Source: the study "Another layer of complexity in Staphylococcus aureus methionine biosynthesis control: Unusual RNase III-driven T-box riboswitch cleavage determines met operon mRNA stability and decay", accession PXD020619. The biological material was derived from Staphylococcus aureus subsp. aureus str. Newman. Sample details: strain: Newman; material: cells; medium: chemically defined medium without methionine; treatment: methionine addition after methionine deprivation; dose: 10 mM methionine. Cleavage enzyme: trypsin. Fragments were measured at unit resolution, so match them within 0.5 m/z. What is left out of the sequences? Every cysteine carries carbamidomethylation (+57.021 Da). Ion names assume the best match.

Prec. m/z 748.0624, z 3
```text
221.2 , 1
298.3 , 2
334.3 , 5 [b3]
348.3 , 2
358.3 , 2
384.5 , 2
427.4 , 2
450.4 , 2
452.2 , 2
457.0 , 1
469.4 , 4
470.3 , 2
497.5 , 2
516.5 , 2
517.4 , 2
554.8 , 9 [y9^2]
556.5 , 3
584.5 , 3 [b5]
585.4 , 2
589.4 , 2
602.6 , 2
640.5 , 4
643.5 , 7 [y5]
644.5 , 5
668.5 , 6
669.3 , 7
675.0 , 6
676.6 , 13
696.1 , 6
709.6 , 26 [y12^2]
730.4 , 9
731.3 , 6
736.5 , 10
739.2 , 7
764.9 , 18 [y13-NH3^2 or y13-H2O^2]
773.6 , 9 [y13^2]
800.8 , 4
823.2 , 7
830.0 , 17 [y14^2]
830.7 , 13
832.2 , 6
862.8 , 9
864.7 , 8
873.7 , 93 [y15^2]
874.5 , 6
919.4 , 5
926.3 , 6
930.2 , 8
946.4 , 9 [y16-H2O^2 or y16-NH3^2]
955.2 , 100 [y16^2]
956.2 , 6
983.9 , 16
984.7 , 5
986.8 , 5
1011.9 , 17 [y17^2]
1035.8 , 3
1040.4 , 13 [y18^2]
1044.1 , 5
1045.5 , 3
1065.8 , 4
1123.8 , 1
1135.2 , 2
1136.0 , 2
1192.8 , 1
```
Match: YGLYSIQPIVK(+8.01)DDVSEELR(+10.01) - 0.99
Modifications: a heavy SILAC label on K11 and a heavy SILAC label on R19; Elemental formula: C88[13C]12H158N18[15N]6O33; Monoisotopic mass: 2241.1648 Da; Error: +0.3 ppm; Matched intensity: 57%; Bonds covered: 9 of 18; From protein: NmrA-like domain-containing protein (NWMN_2475, A0A0H3KAP5); Species: Staphylococcus aureus; Measured neutral mass: 2241.165 Da